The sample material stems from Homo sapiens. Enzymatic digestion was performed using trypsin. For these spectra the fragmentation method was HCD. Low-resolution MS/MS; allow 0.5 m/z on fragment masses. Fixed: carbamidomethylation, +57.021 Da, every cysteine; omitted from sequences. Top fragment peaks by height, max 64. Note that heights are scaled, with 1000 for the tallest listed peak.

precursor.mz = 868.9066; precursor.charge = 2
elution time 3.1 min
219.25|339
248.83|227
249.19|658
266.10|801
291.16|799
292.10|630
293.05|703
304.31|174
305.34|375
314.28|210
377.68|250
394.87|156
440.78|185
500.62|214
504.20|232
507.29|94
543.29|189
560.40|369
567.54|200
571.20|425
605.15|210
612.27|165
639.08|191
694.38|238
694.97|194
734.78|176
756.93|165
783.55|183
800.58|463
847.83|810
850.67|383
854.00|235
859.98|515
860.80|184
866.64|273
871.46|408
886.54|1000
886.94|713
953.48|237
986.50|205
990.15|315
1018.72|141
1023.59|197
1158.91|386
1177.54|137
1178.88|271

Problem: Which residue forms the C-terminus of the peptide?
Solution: It is arginine (R).

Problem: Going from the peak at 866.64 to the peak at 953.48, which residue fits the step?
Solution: A residue mass of 87.03, that of serine (S), matches the observed gap of 86.84.

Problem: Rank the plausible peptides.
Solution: HQQGQGDDSSHKKER
Posterior probability: 99%
Could also be: none close

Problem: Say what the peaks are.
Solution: {"b2-NH3": 249.19, "b2": 266.10, "y2": 304.31, "y4-NH3": 543.29, "y4": 560.40, "y14^2": 800.58, "precursor-H2O^2": 859.98, "b8": 866.64, "y7": 871.46, "b9": 953.48, "y8": 986.50, "b10-NH3": 1023.59, "y10": 1158.91, "b11": 1177.54}